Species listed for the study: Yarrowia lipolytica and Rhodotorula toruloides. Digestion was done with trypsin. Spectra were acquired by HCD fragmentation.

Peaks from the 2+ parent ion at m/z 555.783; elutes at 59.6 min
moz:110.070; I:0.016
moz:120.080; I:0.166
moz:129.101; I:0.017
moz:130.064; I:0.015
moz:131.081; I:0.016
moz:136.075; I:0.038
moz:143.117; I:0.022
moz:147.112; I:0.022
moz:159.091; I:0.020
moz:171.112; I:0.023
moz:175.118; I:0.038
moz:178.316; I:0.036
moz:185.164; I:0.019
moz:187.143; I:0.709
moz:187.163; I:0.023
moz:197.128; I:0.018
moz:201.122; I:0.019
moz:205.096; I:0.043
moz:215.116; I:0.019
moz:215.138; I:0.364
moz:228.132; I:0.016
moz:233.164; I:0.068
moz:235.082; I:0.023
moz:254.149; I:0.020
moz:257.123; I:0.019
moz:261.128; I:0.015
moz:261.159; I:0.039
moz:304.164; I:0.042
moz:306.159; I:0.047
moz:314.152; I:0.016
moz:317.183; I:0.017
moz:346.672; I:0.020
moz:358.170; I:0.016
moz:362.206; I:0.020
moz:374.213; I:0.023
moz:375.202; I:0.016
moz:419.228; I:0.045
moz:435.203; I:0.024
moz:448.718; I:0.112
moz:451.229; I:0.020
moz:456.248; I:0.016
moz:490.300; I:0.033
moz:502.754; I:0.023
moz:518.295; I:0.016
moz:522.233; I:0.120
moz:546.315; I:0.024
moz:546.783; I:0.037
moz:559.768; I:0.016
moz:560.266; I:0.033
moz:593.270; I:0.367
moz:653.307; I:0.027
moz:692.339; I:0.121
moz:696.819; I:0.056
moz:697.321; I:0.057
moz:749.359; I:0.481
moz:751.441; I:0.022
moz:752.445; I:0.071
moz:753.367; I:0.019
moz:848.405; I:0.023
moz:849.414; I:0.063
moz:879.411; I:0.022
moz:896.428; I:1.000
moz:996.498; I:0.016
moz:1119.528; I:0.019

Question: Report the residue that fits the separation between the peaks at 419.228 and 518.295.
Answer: Here the gap is 99.067, a match for valine (V) with its residue mass of 99.068.

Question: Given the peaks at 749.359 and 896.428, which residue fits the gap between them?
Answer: The distance between the peaks is 147.069, which fits the residue mass of phenylalanine (F), 147.068.

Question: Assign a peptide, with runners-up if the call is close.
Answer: TLFGVASEMR
Estimated probability: 0.99
Next best: -

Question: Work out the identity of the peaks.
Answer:
y_8	896.43
a_2	187.14
y_7	749.36
y_5	593.27
b_2	215.14
imm F	120.08
y_6	692.34
y_4	522.23
y_8(2+)	448.72
internal LF-CO	233.16
y_2	306.16
b_4	419.23
internal FG	205.10
internal FGV	304.16
internal LF	261.16
y_1	175.12
parent-H2O(2+)	546.78
a_5	490.30
y_3	435.20
internal VA	171.11
internal VA-CO	143.12
b_3	362.21
y_6(2+)	346.67
b_2-H2O	197.13
internal GVA	228.13
internal FGVA	375.20
b_5	518.30

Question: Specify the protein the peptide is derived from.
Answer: Pyrimidine-specific carbamoyl phosphate synthase-aspartate carbamoyl transferase (Rt10032_c01g0469, A0A511K7X6, Rhodotorula toruloides), residues 2021 to 2030 (other genes whose proteins hold it: 3).

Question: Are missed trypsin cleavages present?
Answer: None were missed.